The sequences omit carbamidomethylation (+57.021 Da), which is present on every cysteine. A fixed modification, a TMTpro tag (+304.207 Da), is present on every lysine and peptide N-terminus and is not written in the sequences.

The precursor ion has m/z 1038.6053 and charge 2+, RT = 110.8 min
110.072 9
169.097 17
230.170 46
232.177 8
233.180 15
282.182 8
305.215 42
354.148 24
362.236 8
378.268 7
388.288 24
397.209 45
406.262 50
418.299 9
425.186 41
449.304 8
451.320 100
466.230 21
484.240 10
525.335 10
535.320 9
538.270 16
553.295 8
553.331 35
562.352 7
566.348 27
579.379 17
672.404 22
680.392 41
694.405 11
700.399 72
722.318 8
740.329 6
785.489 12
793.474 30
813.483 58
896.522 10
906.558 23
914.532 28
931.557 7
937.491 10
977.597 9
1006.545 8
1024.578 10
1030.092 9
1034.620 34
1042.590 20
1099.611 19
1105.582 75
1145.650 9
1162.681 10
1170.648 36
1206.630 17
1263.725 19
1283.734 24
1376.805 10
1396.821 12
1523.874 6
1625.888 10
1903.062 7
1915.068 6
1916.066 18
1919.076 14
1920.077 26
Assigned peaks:
ion	m/z
y_1	451.320
y_2	566.348
y_3	680.392
y_4	793.474
y_5	906.558
y_6	977.597
y_7	1034.620
y_8	1162.681
y_9	1263.725
y_10	1376.805
y_11	1523.874
b_1	406.262
b_2	553.331
b_3	700.399
b_4	813.483
b_5	914.532
b_6	1042.590
b_7	1099.611
b_8	1170.648
b_9	1283.734
b_10	1396.821
b_12	1625.888
y_8-NH3	1145.650
b_2-H2O	535.320
b_5-H2O	896.522
b_6-H2O	1024.578
a_1	378.268
a_2	525.335
a_3	672.404
a_4	785.489
precursor-NH3 2+	1030.092
whole tag	305.215
Best candidate: TFFLTQGALLNDK
Assignment confidence: fair
Could also be: TFFLTQGALINDK (speculative)
The I/L forms fit the peaks equally well.

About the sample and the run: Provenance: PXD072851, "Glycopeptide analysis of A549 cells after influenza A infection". Host proteins cross-linked to influenza A haemagglutinin were knocked down by siRNA in A549 cells, and the effect on the host proteome and on haemagglutinin glycosylation after infection was measured. Full proteome and glycopeptide-enriched samples were TMT-labelled, pooled and pre-fractionated before LC-MS/MS; these runs are full-proteome fractions of one TMT set. Experimental condition: organism: Homo sapiens; influenza A virus; strain: A549; material: cells; fraction: F13. The sample was digested using trypsin. The fragments were produced by HCD.